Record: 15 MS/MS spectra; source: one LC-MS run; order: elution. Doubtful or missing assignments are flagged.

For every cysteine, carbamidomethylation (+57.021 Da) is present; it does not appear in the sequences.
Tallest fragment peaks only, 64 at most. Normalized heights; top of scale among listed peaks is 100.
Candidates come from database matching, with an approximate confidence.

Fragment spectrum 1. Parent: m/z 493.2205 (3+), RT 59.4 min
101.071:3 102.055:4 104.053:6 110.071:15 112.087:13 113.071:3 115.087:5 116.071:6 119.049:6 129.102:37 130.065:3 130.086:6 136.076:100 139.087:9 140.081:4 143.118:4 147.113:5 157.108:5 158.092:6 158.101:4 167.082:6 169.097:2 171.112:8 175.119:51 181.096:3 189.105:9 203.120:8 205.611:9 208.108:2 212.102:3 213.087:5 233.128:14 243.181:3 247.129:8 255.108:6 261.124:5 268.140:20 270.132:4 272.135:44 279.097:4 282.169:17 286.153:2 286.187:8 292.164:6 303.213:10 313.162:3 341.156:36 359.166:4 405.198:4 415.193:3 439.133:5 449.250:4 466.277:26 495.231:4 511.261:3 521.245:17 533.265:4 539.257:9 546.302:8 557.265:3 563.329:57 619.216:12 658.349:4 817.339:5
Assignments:
  112.09 immonium R-NH3
  136.08 immonium Y
  157.11 y1-H2O
  158.09 y1-NH3
  175.12 y1
  213.09 int. DP
  233.13 int. PY-CO
  255.11 b2-NH3
  261.12 int. PY
  270.13 b5-H3PO4^2
  272.14 b2
  279.10 int. YD
  282.17 y4^2
  286.19 y2-NH3
  292.16 int. YK
  303.21 y2
  341.16 b3-H3PO4
  439.13 b3
  449.25 y3-NH3
  466.28 y3
  511.26 y8-H2O^2
  539.26 b5-H3PO4
  546.30 y4-NH3
  563.33 y4
  817.34 b7-H3PO4
Peptide call: RDS(+79.97)PTYDPYKR
Posterior probability: 0.80
Could also be: RDSPT(+79.97)YDPYKR, 0.15
Positional isomers that this scan does not fully resolve.
Precursor neutral mass: 1476.640 Da

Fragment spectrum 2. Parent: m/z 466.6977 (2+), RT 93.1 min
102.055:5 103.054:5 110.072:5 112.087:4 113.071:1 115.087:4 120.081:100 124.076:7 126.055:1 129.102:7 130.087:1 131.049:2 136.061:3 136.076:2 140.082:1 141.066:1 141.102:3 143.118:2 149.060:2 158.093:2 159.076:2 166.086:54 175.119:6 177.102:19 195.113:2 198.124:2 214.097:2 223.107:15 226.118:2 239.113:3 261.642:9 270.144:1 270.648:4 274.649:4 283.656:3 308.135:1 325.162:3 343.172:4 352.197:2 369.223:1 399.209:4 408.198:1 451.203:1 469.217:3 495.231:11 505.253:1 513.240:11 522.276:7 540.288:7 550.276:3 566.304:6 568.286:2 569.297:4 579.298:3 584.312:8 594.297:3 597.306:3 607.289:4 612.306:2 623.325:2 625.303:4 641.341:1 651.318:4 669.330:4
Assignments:
  102.06 a1
  112.09 immonium R-NH3
  120.08 immonium F
  159.08 a2
  166.09 y1
  214.10 b4-NH3^2
  223.11 y2
  325.16 b3-H2O
  343.17 b3
  513.24 b5-H3PO4
  612.31 b6-H3PO4
  669.33 b7-H3PO4
Peptide call: EGRTS(+79.97)VGF
Posterior probability: 0.65
Could also be: EGRT(+79.97)SVGF, 0.35
Positional isomers that this scan does not fully resolve.
Precursor neutral mass: 931.381 Da

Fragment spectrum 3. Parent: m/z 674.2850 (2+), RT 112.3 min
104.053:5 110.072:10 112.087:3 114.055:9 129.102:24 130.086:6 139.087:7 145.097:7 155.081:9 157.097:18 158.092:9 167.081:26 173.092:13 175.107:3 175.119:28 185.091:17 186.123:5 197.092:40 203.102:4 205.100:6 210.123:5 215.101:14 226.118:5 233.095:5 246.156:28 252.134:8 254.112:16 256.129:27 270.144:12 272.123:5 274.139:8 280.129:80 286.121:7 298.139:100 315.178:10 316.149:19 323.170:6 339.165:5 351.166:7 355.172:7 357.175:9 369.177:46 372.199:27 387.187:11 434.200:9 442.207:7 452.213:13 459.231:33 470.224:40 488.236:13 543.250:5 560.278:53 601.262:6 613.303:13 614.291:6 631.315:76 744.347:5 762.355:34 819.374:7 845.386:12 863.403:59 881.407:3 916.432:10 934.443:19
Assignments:
  104.05 immonium M
  112.09 immonium R-NH3
  114.06 b1
  145.10 int. TA-CO
  155.08 int. TA-H2O
  158.09 y1-NH3
  173.09 int. TA
  175.11 int. TT-CO
  175.12 y1
  185.09 int. TT-H2O
  197.09 b2-H2O
  203.10 int. TT
  205.10 int. TM-CO
  215.10 b2
  233.10 int. TM
  246.16 y2
  256.13 int. TTA-H2O
  274.14 int. TTA
  298.14 b3-H2O
  315.18 y3-H3PO4
  316.15 b3
  369.18 b4-H2O
  372.20 y4-H3PO4
  387.19 b4
  459.23 y5-H3PO4
  470.22 b5-H2O
  488.24 b5
  560.28 y6-H3PO4
  601.26 b6-H2O
  631.32 y7-H3PO4
  762.36 y8-H3PO4
  863.40 y9-H3PO4
  934.44 y10-H3PO4
Peptide call: (+42.01)-ATTATMATSGS(+79.97)AR
Posterior probability: 0.90
Could also be: (+42.01)-ATTATMATS(+79.97)GSAR, 0.10
Positional isomers that this scan does not fully resolve.
PTMs: acetylation on the N-terminus and phosphorylation on S11
Calculated mass: 1346.5537 Da
Precursor neutral mass: 1346.555 Da

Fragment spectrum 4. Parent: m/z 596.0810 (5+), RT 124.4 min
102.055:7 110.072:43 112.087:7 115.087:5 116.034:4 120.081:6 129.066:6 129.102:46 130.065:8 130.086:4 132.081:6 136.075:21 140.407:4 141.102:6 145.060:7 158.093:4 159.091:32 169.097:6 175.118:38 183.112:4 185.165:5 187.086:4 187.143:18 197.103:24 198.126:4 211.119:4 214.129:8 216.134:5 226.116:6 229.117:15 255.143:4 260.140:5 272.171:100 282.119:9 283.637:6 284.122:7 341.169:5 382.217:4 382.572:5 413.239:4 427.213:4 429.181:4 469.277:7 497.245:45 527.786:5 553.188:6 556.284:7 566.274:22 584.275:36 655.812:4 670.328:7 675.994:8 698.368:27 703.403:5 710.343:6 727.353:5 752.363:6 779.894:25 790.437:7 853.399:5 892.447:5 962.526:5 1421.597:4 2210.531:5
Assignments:
  102.06 immonium E
  110.07 immonium H
  112.09 immonium R-NH3
  136.08 immonium Y
  141.10 int. PA-CO
  145.06 int. GS
  158.09 y1-NH3
  159.09 immonium W
  169.10 int. PA
  175.12 y1
  197.10 b2-NH3
  214.13 b2
  216.13 int. KS
  255.14 y2-NH3
  272.17 y2
  282.12 int. GSH
  283.64 b6-H2O^2
  284.12 int. PAD
  341.17 b7^2
  382.22 b4
  427.21 b9^2
  497.25 b5
  527.79 y9^2
  556.28 a6
  566.27 b6-H2O
  584.28 b6
  698.37 y13-H3PO4^2
  710.34 y12-NH3^2
  752.36 b8
  779.89 y14-H3PO4^2
Peptide call: GRPADSPATWGSHYGS(+79.97)KSTERLPGEPR
Posterior probability: 0.55
Could also be: GRPADSPATWGSHYGSKS(+79.97)TERLPGEPR, 0.30
Positional isomers that this scan does not fully resolve.
Precursor neutral mass: 2975.369 Da

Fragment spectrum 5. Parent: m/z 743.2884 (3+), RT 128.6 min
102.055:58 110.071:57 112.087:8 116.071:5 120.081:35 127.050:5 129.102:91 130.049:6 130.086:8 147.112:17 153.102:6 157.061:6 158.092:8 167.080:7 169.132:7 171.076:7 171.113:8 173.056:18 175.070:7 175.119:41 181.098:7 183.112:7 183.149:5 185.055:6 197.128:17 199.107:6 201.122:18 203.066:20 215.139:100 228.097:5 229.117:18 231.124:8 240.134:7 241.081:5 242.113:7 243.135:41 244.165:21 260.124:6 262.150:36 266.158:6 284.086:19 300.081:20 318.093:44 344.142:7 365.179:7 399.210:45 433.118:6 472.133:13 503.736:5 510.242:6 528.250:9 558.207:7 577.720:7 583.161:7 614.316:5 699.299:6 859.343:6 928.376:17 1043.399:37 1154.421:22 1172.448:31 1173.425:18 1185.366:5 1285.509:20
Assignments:
  102.06 immonium E
  110.07 immonium H
  112.09 immonium R-NH3
  158.09 y1-NH3
  173.06 int. GD
  175.07 int. DS-CO
  175.12 y1
  185.06 int. DS-H2O
  201.12 int. DL-CO
  203.07 int. DS
  215.14 a2
  229.12 int. DL
  243.14 b2
  262.15 y2
  300.08 int. DSD-H2O
  318.09 int. DSD
  344.14 int. DDL
  399.21 y3
  433.12 int. DSDD
  510.24 y4-H2O
  528.25 y4
  859.34 y7
  928.38 y8-H3PO4
  1043.40 y9-H3PO4
  1172.45 y10-H3PO4
  1285.51 y11-H3PO4
Peptide call: LEGDSDDLLEDS(+79.97)DSEEHSR
Posterior probability: 0.80
Could also be: LEGDSDDLLEDSDS(+79.97)EEHSR, 0.15
Positional isomers that this scan does not fully resolve.
Precursor neutral mass: 2226.843 Da

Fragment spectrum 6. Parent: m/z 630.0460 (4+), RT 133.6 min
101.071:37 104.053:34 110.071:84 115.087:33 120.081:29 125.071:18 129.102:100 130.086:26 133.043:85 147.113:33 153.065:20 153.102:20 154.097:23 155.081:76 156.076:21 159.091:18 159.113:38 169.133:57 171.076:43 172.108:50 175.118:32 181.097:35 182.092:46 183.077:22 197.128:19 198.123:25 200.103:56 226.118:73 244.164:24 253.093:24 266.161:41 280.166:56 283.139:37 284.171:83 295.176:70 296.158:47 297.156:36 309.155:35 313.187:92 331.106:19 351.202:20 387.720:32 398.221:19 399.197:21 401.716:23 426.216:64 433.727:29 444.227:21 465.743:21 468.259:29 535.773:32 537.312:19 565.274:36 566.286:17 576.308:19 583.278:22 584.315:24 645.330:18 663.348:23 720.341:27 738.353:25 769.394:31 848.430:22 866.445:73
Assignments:
  101.07 a1
  104.05 immonium M
  110.07 immonium H
  129.10 y1-H2O
  130.09 y1-NH3
  133.04 immonium C(cam)
  147.11 y1
  155.08 int. PG
  169.13 int. PV-CO
  172.11 a2
  182.09 b2-H2O
  183.08 b2-NH3
  197.13 int. PV
  198.12 int. PQ-CO
  200.10 b2
  226.12 int. PQ
  253.09 int. DH
  266.16 y2-H2O
  283.14 int. PGQ
  284.17 y2
  295.18 b3-H2O
  296.16 b3-NH3
  297.16 int. PQA
  313.19 b3
  399.20 y3
  426.22 b4-H2O
  433.73 y8^2
  444.23 b4
  468.26 int. PGQGK
  583.28 int. PGQGKD
  584.32 y5
  769.39 y7
  848.43 y8-H2O
  866.45 y8
Peptide call: QALMPVT(+79.97)PQASVCTSPGQGKDHK
Posterior probability: 0.35
Could also be: QALMPVTPQASVCTS(+79.97)PGQGKDHK, 0.25; QALMPVTPQAS(+79.97)VCTSPGQGKDHK, 0.20
Positional isomers that this scan does not fully resolve.
Precursor neutral mass: 2516.155 Da

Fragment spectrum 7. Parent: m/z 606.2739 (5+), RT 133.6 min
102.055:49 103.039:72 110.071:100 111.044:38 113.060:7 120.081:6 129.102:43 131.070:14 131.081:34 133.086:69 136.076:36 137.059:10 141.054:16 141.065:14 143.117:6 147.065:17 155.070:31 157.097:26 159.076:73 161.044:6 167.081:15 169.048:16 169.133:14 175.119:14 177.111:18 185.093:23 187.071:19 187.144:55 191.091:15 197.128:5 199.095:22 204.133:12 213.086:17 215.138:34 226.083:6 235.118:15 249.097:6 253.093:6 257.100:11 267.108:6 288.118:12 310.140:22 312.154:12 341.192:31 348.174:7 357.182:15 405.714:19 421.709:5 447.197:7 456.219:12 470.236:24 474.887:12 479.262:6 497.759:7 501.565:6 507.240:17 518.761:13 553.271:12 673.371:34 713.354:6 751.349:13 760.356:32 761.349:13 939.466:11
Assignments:
  102.06 immonium E
  110.07 immonium H
  129.10 y1-H2O
  131.08 a2
  141.07 b2-H2O
  159.08 b2
  204.13 y2
  288.12 b3
  310.14 int. PPD
  312.15 int. PDV
  341.19 y3
  348.17 y6-H2O^2
  357.18 y6^2
  447.20 int. PPHD
  456.22 y4
  479.26 int. HDIL
  507.24 b10-H3PO4^2
  713.35 y6
  760.36 y14-H2O^2
  761.35 y20^3
Peptide call: TGEPS(+79.97)PPHDILHEPPDVVSDDEKDHGK
Posterior probability: 0.50
Could also be: TGEPSPPHDILHEPPDVVS(+79.97)DDEKDHGK, 0.40
Positional isomers that this scan does not fully resolve.
Precursor neutral mass: 3026.333 Da

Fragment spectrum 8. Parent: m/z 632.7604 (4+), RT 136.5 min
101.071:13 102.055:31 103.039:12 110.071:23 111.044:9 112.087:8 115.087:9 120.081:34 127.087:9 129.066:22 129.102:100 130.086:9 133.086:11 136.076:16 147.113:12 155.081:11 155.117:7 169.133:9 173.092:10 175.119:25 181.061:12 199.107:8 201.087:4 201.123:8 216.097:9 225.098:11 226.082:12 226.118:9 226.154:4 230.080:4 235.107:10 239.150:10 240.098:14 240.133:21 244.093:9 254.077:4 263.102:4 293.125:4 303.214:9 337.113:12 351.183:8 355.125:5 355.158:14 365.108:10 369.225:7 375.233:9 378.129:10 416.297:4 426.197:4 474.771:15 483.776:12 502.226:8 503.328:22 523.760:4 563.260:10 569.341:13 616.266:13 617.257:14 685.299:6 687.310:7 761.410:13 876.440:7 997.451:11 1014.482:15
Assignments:
  101.07 a1
  102.06 immonium E
  112.09 immonium R-NH3
  120.08 b2-H2O^2
  129.10 y1-H2O
  130.09 y1-NH3
  147.11 y1
  239.15 b2-H2O
  240.13 b2-NH3
  303.21 y2
  355.16 b3-NH3
  378.13 int. DFD
  416.30 y3
  502.23 b4-NH3
  503.33 y4
  616.27 b5-H2O
  617.26 b5-NH3
  761.41 y6
  876.44 y7
Peptide call: QKDFDIAEQNES(+79.97)S(+79.97)DEESLRK
Posterior probability: 0.90
PTMs: phosphorylation on S12 and phosphorylation on S13
Calculated mass: 2527.0153 Da
Precursor neutral mass: 2527.012 Da

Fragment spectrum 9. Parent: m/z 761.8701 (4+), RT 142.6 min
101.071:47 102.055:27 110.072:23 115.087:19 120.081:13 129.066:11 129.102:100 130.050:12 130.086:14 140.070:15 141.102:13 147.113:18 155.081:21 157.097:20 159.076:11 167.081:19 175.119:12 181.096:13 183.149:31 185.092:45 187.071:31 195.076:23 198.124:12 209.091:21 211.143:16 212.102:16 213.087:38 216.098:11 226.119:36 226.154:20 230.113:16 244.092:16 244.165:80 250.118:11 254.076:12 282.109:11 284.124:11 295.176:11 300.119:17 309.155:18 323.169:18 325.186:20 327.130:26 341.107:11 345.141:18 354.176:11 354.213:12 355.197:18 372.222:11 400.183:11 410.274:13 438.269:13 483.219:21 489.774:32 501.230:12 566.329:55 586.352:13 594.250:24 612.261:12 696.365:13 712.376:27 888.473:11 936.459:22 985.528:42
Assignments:
  101.07 a1
  102.06 immonium E
  129.10 y1-H2O
  130.09 y1-NH3
  147.11 y1
  212.10 b2-H2O
  213.09 b2-NH3
  226.15 y2-H2O
  230.11 b2
  244.17 y2
  282.11 int. DPS-H2O
  300.12 int. DPS
  325.19 int. PLGG
  327.13 b3-H2O
  345.14 b3
  354.18 int. PQQ
  354.21 y3-H2O
  355.20 y3-NH3
  372.22 y3
  400.18 int. QPSS
  438.27 int. PLGGI
  483.22 int. PQQE
  501.23 int. PSSQT
  566.33 int. PLGGIQ
  586.35 y5
  612.26 b6-H3PO4
  888.47 y8
  985.53 y9
Peptide call: QTDPST(+79.97)PQQESSKPLGGIQPSSQTIQPK
Posterior probability: 0.60
Could also be: QTDPS(+79.97)TPQQESSKPLGGIQPSSQTIQPK, 0.20; QTDPSTPQQES(+79.97)SKPLGGIQPSSQTIQPK, 0.05; QTDPSTPQQESS(+79.97)KPLGGIQPSSQTIQPK, 0.05
Positional isomers that this scan does not fully resolve.
Precursor neutral mass: 3043.451 Da

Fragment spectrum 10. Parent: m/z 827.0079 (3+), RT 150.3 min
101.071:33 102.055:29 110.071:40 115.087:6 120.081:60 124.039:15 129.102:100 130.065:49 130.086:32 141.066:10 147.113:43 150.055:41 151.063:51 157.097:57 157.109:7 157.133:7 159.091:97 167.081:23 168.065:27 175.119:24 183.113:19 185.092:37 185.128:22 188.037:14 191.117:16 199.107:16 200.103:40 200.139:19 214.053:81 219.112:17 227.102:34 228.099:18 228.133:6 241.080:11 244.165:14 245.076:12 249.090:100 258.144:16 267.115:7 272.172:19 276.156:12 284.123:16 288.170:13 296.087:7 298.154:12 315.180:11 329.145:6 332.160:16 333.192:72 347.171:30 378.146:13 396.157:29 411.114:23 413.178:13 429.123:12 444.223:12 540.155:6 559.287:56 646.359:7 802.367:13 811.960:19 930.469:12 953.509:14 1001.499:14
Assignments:
  101.07 immonium Q
  102.06 immonium E
  120.08 immonium F
  129.10 y1-H2O
  130.09 y1-NH3
  147.11 y1
  159.09 immonium W
  185.09 b2-CH4SO
  249.09 b2
  315.18 y2-H2O
  332.16 b3-CH4SO
  333.19 y2
  347.17 int. FAQ
  378.15 b3-H2O
  396.16 b3
  444.22 y3-H2O
  559.29 y4
  802.37 y6
  930.47 y7
  1001.50 y8
Peptide call: TM(+15.99)FAQVES(+79.97)DDEEAKNEPEWK
Posterior probability: 0.90
PTMs: oxidation on M2 and phosphorylation on S8
Calculated mass: 2477.9934 Da
Precursor neutral mass: 2478.002 Da

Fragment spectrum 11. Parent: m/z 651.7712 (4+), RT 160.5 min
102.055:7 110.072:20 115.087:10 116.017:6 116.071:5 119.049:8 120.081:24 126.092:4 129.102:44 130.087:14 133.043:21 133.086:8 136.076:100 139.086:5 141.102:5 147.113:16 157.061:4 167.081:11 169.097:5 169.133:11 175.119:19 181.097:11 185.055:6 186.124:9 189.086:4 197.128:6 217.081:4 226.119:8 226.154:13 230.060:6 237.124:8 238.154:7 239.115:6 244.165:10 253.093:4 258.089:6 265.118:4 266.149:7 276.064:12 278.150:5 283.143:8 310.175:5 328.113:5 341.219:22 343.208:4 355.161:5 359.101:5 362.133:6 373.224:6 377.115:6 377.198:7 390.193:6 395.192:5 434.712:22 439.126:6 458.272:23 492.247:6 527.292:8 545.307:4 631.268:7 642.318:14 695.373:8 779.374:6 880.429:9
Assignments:
  110.07 immonium H
  120.08 immonium F
  133.04 immonium C(cam)
  136.08 immonium Y
  175.12 y1
  226.15 b2
  343.21 y3-H2O
  359.10 int. CDT-H2O
  362.13 y6-NH3^2
  373.22 b3
  377.12 int. CDT
  390.19 y7-H3PO4^2
  439.13 int. YCD
  458.27 y4
  527.29 y5-H3PO4
  642.32 y6-H3PO4
  779.37 y7-H3PO4
  880.43 y8-H3PO4
Peptide call: PKFYCDYCDTYLTHDS(+79.97)PSVR
Posterior probability: 0.90
PTMs: phosphorylation on S16
Calculated mass: 2603.0498 Da
Precursor neutral mass: 2603.056 Da

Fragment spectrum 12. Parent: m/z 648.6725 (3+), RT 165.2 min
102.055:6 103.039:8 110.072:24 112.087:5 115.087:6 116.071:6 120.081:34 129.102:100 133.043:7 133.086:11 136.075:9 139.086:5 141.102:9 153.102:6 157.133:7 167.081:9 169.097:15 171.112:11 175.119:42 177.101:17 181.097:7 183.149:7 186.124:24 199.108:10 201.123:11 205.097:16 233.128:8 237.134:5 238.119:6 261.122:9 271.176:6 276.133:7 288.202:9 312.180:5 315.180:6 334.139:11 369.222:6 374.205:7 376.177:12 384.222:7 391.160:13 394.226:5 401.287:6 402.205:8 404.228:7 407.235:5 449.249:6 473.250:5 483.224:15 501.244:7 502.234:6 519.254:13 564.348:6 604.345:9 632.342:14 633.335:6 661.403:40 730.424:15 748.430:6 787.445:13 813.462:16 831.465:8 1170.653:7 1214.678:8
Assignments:
  112.09 immonium R-NH3
  120.08 immonium F
  136.08 immonium Y
  169.10 b2-NH3
  175.12 y1
  186.12 b2
  271.18 y2-NH3
  276.13 int. GFA
  288.20 y2
  315.18 b3-H2O
  334.14 int. FAD
  374.21 int. PYI
  384.22 int. PTGK
  391.16 int. GFAD
  401.29 y3
  404.23 b4
  501.24 b5-H2O
  502.23 b5-NH3
  519.25 b5
  564.35 y4
  604.35 a6
  632.34 b6
  661.40 y5
  730.42 y6-H3PO4
  831.47 y7-H3PO4
  1214.68 y11-H3PO4
Peptide call: KGFADIPTGKTS(+79.97)PYILR
Posterior probability: 0.80
Could also be: KGFADIPTGKT(+79.97)SPYILR, 0.15
Positional isomers that this scan does not fully resolve.
Precursor neutral mass: 1942.996 Da

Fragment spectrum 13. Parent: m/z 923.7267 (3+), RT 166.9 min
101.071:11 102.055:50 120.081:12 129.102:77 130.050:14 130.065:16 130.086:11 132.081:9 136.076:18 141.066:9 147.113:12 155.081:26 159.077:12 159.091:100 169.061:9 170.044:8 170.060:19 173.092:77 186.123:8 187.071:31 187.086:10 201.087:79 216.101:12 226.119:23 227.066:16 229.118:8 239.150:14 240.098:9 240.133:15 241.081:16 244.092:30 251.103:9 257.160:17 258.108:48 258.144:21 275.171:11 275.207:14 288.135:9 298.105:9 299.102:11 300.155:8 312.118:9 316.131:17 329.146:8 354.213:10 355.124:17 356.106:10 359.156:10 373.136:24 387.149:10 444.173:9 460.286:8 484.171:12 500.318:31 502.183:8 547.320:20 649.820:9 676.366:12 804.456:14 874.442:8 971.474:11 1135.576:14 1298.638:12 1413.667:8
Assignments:
  101.07 immonium Q
  102.06 immonium E
  120.08 immonium F
  129.10 y1-H2O
  130.09 y1-NH3
  136.08 immonium Y
  147.11 y1
  159.08 int. EG-CO
  159.09 immonium W
  169.06 int. EG-H2O
  173.09 a2
  186.12 int. GK
  187.07 int. EG
  201.09 b2
  229.12 int. LD
  240.10 b3-H2O
  244.09 int. DQ
  257.16 y2-H2O
  258.11 b3
  258.14 y2-NH3
  275.17 y2
  288.14 int. EW-CO
  300.16 int. ALD
  316.13 int. EW
  329.15 int. QEA
  355.12 int. EDQ-H2O
  359.16 a4
  373.14 int. EDQ
  387.15 b4
  444.17 int. DQEA
  460.29 y4
  547.32 y5
  649.82 y11-H3PO4^2
  676.37 y6
  804.46 y7
  1135.58 y10-H3PO4
  1298.64 y11-H3PO4
  1413.67 y12-H3PO4
Peptide call: AEGEWEDQEALDYFS(+79.97)DKESGKQK
Posterior probability: 0.99
PTMs: phosphorylation on S15
Calculated mass: 2768.1491 Da
Precursor neutral mass: 2768.158 Da

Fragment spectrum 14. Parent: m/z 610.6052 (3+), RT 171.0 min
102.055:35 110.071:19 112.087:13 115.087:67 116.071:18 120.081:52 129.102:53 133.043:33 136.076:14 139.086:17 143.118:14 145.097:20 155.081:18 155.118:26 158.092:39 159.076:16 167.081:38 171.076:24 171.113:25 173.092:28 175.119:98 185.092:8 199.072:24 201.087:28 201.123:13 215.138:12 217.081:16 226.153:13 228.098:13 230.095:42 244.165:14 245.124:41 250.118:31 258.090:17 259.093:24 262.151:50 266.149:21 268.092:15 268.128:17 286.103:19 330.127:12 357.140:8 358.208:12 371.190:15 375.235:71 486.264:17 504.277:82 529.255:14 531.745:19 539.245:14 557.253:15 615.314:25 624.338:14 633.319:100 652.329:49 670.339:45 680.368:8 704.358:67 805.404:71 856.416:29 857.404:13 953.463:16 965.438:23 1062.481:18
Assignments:
  102.06 immonium E
  112.09 immonium R-NH3
  133.04 immonium C(cam)
  143.12 a2
  145.10 int. TA-CO
  155.08 int. TA-H2O
  158.09 y1-NH3
  159.08 int. GT
  171.11 b2
  173.09 int. TA
  175.12 y1
  199.07 int. SE-H2O
  201.09 int. AE
  201.12 int. LS
  217.08 int. SE
  230.10 int. PC-CO
  244.17 a3
  245.12 y2-NH3
  258.09 int. PC
  259.09 int. EE
  262.15 y2
  330.13 int. AEE
  358.21 y3-NH3
  375.24 y3
  486.26 y4-H2O
  504.28 y4
  531.75 y9^2
  557.25 b6-H3PO4
  615.31 y5-H2O
  633.32 y5
  670.34 b7-H3PO4
  704.36 y6
  805.40 y7
  965.44 y8
  1062.48 y9
Peptide call: LGTSES(+79.97)LPCTAEELSR
Posterior probability: 0.50
Could also be: LGTS(+79.97)ESLPCTAEELSR, 0.30; LGT(+79.97)SESLPCTAEELSR, 0.15
Positional isomers that this scan does not fully resolve.
Precursor neutral mass: 1828.794 Da

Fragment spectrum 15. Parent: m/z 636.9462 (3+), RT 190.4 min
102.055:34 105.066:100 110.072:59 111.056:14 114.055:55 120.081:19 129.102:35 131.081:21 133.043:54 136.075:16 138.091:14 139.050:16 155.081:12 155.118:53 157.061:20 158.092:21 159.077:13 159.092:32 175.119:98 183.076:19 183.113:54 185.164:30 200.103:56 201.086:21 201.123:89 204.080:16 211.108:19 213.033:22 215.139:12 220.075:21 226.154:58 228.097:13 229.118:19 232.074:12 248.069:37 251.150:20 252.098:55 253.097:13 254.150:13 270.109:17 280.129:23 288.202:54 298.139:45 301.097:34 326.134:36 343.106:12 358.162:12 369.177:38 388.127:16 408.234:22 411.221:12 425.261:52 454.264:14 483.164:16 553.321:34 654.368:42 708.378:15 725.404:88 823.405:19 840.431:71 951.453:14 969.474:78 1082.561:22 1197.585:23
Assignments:
  102.06 immonium E
  110.07 immonium H
  114.06 b1
  133.04 immonium C(cam)
  158.09 y1-NH3
  175.12 y1
  183.08 b2-H2O
  201.09 b2
  288.20 y2
  343.11 b3-H2O
  358.16 int. DIE
  408.23 y3-NH3
  425.26 y3
  553.32 y4
  654.37 y5
  708.38 y6-NH3
  725.40 y6
  823.41 y7-NH3
  840.43 y7
  969.47 y8
  1082.56 y9
  1197.59 y10
Peptide call: (+42.01)-ASCAS(+79.97)IDIEDATQHLR
Posterior probability: 0.80
Could also be: (+42.01)-AS(+79.97)CASIDIEDATQHLR, 0.15
Positional isomers that this scan does not fully resolve.
Precursor neutral mass: 1907.817 Da

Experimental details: Sample source (organism): Homo sapiens. Phosphoproteomics of human multiple myeloma cell lines to study RAS-related signaling. Here two lines, MM.1S and AMO-1, are profiled in three biological replicates each, label-free. Sample conditions: health: multiple myeloma; strain: MM.1S; extract: phosphopeptide enrichment (Fe3+-IMAC). Digestion enzyme: trypsin. Acquired on Q Exactive Plus with HCD.